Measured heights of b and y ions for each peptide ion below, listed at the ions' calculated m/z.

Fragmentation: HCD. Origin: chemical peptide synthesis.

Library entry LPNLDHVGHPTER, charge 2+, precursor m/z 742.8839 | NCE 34
175.119 27 y1
211.144 12 b2
304.162 3 y2
325.187 33 b3
398.209 3 y7^2+
405.209 4 y3
438.271 6 b4
466.738 19 y8^2+
502.262 71 y4
524.252 6 y9^2+
553.298 17 b5
580.794 14 y10^2+
637.815 20 y11^2+
639.321 21 y5
686.342 100 y12^2+
690.357 16 b6
696.342 100 y6
789.425 10 b7
795.411 43 y7
846.447 4 b8
932.470 61 y8
983.506 11 b9
1047.497 37 y9
1160.581 14 y10
1274.624 21 y11
1310.649 3 b12
1371.676 4 y12

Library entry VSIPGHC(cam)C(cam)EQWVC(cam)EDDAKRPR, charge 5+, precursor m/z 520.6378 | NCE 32
175.119 3 y1
187.108 7 b2
272.172 4 y2
314.206 12 y5^2+
371.720 11 y6^2+
382.849 5 y9^3+
415.872 2 y10^3+
429.233 6 y7^2+
493.754 13 y8^2+
573.770 100 y9^2+
584.747 4 b10^2+
623.304 28 y10^2+
627.405 2 y5
677.787 1 b11^2+
715.972 2 y16^3+
716.344 9 y11^2+
742.432 1 y6
767.330 8 y18^3+
780.373 2 y12^2+
1004.925 1 y15^2+
1040.429 2 b9
1168.487 4 b10

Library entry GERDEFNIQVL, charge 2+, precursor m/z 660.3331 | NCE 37
132.102 8 y1
231.170 15 y2
424.680 8 b7^2+
481.222 5 b8^2+
587.242 13 b5
734.310 16 b6
848.353 100 b7
961.437 27 b8
1089.496 40 b9

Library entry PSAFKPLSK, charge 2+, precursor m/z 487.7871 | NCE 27
147.113 16 y1
185.092 38 b2
234.145 18 y2
256.129 18 b3
347.229 2 y3
360.226 4 y6^2+
371.218 2 b7^2+
395.745 19 y7^2+
403.198 13 b4
414.734 4 b8^2+
439.261 59 y8^2+
444.282 44 y4
531.293 12 b5
572.377 19 y5
628.345 1 b6
719.445 36 y6
741.429 12 b7
790.482 74 y7
828.461 14 b8
877.514 100 y8

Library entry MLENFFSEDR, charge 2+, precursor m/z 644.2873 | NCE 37
175.119 85 y1
245.132 56 b2
290.146 49 y2
327.148 1 y5^2+
374.174 15 b3
419.188 13 y3
488.217 7 b4
506.221 74 y4
635.286 9 b5
653.289 100 y5
782.354 3 b6
800.357 56 y6
914.400 76 y7
1043.443 94 y8
1156.527 19 y9